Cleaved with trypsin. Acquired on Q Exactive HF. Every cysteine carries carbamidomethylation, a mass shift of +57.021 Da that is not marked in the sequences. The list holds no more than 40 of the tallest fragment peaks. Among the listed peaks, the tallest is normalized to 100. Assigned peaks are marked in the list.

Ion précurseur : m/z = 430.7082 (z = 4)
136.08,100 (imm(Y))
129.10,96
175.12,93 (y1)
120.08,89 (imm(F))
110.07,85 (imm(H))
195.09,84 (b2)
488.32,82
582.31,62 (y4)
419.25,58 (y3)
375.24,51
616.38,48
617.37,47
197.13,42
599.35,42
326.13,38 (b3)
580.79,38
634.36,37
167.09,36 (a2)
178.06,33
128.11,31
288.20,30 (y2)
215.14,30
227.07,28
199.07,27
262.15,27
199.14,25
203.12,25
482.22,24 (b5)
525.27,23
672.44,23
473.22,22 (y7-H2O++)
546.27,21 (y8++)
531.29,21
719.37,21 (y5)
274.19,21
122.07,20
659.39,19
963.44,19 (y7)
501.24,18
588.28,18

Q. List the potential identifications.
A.
  GHMVGFKEDHYMLR	confident

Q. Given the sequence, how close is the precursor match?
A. The error is +0.9 ppm relative to the theoretical m/z of 430.7078.

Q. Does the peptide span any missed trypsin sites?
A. 1, on the C-terminal side of K7.

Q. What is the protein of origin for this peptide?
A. Integrin beta-4 (ITGB4, P16144), residues 752 to 765.

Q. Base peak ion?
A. Identity of m/z 136.08: imm(Y) - the immonium ion of tyrosine.